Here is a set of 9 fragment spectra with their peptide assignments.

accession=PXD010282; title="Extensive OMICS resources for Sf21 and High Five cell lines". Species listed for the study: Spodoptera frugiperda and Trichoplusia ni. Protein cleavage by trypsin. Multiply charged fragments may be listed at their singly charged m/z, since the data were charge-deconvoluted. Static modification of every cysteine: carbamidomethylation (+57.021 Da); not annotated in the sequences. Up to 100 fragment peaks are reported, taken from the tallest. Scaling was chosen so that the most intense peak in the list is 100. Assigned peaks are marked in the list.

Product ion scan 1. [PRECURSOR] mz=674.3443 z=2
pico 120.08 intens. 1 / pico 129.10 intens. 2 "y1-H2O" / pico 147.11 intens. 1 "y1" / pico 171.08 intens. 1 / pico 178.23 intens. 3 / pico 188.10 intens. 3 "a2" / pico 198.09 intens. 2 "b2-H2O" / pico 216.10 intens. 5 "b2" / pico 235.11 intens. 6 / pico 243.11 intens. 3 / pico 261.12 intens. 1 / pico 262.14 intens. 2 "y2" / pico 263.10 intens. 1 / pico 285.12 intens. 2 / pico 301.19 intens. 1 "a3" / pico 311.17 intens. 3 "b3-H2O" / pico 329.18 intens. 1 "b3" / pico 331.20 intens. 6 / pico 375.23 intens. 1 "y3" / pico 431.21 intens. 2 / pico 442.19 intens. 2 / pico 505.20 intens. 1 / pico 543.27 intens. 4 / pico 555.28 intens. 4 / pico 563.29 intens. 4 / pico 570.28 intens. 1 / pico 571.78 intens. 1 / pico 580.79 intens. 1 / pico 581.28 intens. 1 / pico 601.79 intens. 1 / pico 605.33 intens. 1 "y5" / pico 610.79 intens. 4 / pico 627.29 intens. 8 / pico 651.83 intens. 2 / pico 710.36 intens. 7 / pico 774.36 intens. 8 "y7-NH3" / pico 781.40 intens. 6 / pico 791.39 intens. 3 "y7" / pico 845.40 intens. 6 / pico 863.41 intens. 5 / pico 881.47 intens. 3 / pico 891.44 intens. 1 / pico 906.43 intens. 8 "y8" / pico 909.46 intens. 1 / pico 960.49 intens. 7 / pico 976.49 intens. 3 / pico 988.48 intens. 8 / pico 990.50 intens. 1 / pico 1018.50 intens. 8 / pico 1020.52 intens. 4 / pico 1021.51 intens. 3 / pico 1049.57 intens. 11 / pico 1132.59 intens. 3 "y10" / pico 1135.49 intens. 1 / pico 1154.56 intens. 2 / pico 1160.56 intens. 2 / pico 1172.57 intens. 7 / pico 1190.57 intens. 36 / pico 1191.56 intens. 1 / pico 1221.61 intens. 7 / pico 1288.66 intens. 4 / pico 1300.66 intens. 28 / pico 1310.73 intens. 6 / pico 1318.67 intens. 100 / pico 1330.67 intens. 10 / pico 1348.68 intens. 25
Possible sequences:
1. NTLLDGEMVIDK - fairly high, 90%
Matched intensity: 11% | Backbone bonds with an ion: 8 of 11 | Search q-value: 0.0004

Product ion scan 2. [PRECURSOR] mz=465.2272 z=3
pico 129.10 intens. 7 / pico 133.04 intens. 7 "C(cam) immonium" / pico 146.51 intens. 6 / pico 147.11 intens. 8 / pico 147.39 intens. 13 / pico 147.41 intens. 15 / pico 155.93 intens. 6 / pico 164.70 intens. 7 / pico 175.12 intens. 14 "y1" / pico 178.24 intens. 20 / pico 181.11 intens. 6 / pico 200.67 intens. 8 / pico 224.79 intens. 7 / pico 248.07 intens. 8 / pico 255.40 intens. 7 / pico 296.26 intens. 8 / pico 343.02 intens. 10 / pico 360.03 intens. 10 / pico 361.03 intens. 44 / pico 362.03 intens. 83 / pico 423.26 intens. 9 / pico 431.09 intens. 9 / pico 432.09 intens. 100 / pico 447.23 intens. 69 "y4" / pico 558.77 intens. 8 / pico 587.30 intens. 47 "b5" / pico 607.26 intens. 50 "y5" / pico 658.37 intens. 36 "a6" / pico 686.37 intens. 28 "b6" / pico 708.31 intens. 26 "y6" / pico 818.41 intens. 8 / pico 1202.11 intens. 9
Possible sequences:
1. MREIGVTCSGQR - fairly high, 90%
Matched intensity: 40% | Backbone bonds with an ion: 5 of 11 | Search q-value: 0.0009

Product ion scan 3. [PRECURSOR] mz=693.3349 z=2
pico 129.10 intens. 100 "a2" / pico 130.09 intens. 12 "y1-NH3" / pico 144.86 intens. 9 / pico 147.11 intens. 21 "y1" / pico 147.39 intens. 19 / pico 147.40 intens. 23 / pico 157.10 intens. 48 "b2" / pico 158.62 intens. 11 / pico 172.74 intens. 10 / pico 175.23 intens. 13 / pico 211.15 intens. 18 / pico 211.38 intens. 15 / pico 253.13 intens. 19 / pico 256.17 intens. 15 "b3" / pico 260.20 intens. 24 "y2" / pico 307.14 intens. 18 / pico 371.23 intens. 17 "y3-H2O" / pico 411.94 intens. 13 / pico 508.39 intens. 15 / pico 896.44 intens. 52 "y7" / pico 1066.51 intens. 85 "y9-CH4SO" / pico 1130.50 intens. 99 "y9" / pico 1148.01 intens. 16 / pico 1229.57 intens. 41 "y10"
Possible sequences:
1. GVVSM[Oxidation]NETYELK - fairly high, 90%
Matched intensity: 72% | Backbone bonds with an ion: 5 of 11 | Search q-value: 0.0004

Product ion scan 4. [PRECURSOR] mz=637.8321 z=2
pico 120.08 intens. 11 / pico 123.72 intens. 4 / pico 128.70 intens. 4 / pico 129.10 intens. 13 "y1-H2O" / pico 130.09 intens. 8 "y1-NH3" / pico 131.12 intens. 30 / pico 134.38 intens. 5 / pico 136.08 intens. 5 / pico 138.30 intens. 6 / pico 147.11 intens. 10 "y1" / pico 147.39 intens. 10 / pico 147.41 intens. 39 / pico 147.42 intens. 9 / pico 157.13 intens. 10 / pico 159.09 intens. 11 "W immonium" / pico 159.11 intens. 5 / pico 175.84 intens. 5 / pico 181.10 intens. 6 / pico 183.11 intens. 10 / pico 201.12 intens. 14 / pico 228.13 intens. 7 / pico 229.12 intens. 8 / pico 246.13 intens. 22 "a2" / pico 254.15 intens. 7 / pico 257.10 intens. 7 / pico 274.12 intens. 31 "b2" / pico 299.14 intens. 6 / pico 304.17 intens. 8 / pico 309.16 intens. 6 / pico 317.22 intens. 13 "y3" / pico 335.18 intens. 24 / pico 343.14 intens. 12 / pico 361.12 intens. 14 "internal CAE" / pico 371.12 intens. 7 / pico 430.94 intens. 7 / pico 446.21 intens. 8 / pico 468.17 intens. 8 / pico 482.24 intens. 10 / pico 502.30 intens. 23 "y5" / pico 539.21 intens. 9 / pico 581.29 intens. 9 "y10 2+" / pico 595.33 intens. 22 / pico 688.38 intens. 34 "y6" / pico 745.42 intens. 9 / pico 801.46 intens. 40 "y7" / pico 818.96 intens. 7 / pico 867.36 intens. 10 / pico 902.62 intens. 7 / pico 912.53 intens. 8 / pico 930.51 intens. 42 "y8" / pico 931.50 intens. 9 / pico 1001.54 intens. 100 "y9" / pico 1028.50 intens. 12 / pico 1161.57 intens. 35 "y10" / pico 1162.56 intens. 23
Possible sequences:
1. ICAELWNAGIK - high, 99%
Matched intensity: 49% | Backbone bonds with an ion: 8 of 10 | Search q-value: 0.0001

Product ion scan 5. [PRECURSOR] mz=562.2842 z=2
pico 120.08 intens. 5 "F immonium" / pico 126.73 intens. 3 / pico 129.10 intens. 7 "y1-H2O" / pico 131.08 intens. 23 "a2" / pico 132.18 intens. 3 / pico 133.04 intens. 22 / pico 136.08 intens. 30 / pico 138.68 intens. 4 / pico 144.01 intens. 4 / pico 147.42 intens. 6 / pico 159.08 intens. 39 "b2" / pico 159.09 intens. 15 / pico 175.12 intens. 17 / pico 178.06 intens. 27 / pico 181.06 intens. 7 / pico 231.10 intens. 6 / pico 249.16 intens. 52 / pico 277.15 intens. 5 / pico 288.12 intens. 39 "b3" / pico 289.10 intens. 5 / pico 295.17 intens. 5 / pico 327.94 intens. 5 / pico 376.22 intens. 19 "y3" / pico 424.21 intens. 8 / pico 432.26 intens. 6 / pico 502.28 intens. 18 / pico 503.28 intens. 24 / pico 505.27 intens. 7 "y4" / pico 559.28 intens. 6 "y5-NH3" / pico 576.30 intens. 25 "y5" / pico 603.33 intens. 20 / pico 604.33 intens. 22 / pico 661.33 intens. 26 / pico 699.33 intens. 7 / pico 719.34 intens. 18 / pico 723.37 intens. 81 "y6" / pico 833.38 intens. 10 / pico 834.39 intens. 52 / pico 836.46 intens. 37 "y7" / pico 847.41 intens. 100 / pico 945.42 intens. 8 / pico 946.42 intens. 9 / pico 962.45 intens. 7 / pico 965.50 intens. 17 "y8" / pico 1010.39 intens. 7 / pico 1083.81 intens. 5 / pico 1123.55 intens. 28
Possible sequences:
1. SAEIFAETQK - high, 99%
Matched intensity: 34% | Backbone bonds with an ion: 6 of 9 | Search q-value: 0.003 | Taxon: Trichoplusia ni

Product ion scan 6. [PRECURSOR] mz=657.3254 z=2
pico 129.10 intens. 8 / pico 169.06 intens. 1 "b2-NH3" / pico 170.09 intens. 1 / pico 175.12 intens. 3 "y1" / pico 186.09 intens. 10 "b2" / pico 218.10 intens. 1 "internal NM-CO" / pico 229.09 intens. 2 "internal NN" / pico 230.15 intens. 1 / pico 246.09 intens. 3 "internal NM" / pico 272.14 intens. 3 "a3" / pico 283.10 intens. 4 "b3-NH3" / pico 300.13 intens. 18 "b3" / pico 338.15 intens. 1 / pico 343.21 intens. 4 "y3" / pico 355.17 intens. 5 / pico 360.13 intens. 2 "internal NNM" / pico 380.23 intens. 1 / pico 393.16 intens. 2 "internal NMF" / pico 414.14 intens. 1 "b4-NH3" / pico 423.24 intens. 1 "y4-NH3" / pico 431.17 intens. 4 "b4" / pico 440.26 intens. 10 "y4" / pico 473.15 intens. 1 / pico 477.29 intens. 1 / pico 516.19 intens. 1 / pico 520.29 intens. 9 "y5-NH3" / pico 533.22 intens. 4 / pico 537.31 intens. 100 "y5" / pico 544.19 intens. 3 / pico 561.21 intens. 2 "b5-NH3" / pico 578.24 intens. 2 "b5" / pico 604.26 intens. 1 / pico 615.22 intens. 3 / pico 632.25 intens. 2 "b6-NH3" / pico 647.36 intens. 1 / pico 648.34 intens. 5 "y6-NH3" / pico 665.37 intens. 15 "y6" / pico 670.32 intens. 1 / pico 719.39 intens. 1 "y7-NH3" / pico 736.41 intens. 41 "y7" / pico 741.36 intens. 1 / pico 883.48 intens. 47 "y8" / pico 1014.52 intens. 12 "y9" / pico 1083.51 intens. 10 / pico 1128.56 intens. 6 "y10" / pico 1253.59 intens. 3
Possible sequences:
1. ANNMFAQPPPAR - high, 99%
Matched intensity: 87% | Backbone bonds with an ion: 9 of 11 | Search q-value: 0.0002 | Taxon: Trichoplusia ni

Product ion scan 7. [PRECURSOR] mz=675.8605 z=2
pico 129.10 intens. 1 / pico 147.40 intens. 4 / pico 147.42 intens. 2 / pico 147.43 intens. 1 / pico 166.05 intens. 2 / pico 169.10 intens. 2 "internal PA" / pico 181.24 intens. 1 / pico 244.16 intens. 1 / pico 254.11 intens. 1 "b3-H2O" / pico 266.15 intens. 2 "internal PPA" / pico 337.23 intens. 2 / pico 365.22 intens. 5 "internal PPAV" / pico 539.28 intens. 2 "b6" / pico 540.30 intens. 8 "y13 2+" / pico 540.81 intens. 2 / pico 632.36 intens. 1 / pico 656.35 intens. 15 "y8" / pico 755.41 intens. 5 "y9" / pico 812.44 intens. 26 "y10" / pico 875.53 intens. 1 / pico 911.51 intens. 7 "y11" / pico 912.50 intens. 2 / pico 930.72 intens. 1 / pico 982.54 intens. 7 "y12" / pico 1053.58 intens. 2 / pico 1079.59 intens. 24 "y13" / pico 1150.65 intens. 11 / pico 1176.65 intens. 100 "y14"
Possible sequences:
1. SSPPAVGVGAGPAGAR - fairly high, 90%
Matched intensity: 85% | Backbone bonds with an ion: 7 of 15 | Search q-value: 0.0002 | Taxon: Trichoplusia ni

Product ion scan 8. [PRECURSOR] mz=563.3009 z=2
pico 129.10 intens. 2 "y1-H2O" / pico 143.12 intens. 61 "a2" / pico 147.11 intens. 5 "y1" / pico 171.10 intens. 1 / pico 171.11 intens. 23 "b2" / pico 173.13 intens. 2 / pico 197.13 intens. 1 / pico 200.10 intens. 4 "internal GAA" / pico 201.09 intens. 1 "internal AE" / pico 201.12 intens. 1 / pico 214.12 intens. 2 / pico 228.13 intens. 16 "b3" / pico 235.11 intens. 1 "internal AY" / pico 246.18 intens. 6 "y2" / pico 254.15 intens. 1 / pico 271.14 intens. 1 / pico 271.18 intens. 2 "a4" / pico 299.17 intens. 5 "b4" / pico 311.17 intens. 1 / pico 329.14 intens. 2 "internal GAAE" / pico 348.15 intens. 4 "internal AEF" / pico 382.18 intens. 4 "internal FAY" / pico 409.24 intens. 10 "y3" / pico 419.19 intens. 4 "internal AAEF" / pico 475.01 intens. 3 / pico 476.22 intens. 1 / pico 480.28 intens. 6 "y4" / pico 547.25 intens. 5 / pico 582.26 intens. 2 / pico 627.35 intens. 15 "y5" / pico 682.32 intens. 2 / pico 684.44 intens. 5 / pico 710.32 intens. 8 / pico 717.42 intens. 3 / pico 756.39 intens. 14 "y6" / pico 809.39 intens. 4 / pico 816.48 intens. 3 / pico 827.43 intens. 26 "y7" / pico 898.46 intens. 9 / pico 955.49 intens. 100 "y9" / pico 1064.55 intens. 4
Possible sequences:
1. AVGAAEFAYVK - high, 99%
Matched intensity: 84% | Backbone bonds with an ion: 9 of 10 | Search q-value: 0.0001 | Taxon: Trichoplusia ni

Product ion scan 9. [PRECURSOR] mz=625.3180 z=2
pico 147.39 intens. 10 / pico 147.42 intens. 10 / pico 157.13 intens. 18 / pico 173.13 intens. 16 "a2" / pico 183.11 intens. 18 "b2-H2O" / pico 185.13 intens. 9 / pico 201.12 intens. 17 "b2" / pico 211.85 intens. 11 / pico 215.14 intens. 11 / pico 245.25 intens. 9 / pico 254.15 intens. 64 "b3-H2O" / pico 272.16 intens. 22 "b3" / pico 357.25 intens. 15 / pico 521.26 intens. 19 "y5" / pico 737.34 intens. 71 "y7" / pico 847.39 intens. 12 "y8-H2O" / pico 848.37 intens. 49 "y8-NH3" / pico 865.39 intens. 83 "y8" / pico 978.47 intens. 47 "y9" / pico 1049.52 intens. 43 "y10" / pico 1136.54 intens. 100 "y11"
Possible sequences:
1. ISAIQSESSAEK - high, 99%
Matched intensity: 86% | Backbone bonds with an ion: 6 of 11 | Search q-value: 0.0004 | Taxon: Trichoplusia ni